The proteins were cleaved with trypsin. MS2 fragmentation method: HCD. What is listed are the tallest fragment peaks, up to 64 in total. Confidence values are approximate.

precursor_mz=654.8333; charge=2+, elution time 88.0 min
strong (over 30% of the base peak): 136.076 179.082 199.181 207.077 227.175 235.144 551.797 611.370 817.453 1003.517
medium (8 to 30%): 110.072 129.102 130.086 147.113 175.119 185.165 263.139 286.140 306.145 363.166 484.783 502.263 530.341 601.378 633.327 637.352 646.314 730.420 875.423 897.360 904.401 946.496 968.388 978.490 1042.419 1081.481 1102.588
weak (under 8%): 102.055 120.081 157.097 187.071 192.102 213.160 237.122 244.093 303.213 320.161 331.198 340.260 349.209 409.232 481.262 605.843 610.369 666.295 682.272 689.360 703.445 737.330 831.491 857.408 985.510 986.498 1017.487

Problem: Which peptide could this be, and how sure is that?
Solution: [Carbamyl]-YVGESEANIRK (prob. 99%)

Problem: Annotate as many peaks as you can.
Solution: 102.055 = immonium E | 129.102 = y1-H2O | 130.086 = y1-NH3 | 136.076 = immonium Y | 147.113 = y1 | 157.097 = internal VG | 179.082 = a1 | 187.071 = internal GE | 207.077 = b1 | 286.140 = internal VGE | 303.213 = y2 | 306.145 = b2 | 363.166 = b3 | 409.232 = y7^2 | 502.263 = y9^2 | 530.341 = y4 | 551.797 = y10^2 | 601.378 = y5 | 646.314 = parent-NH3^2 | 730.420 = y6 | 817.453 = y7 | 946.496 = y8 | 985.510 = y9-H2O | 986.498 = y9-NH3 | 1003.517 = y9 | 1102.588 = y10

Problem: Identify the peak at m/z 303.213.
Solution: The peak at m/z 303.213 belongs to y2, i.e. the last 2 residues (RK), charge 1+.

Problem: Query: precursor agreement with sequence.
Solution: Compared with the calculated m/z (654.8308), the error amounts to +3.9 ppm.

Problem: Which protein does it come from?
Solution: Vesicle-fusing ATPase (NSF, P46459), residues 294 to 304.